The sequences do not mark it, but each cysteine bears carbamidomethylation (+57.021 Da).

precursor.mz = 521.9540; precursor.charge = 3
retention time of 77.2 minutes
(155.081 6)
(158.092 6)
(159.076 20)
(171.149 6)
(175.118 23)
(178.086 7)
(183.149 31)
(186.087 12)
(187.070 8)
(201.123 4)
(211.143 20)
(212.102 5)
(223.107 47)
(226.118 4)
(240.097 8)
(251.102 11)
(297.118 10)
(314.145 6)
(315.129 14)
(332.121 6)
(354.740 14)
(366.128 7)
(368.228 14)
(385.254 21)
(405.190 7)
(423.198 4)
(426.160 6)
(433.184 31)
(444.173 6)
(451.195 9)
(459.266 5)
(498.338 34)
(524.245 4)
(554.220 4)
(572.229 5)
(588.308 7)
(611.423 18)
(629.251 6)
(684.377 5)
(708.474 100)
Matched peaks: y1 (175.118) | y3 (385.254) | y4 (498.338) | y5 (611.423) | y6 (708.474) | y6^2+ (354.740) | b2 (187.070) | b3 (315.129) | b4 (444.173) | b5 (572.229) | b6 (629.251) | y1-17 (158.092) | y3-17 (368.228) | b3-18 (297.118) | b4-18 (426.160) | b5-18 (554.220) | a2 (159.076) | internal-PI-28 (183.149) | internal-QG (186.087) | internal-PI (211.143) | internal-QGQ (314.145)
Rank 1: DAQEQGQVPILPIR
P(correct): 99%
Calculated mass: 1562.8417 Da
Matched intensity: 67%
Bond coverage: 10 of 13
Observed mass: 1562.840 Da

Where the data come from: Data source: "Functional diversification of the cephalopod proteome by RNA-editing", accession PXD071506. The study covers Homo sapiens and Doryteuthis pealeii. The protein sample was treated with trypsin for digestion. The instrument was Orbitrap Exploris 480, and the fragmentation method was HCD.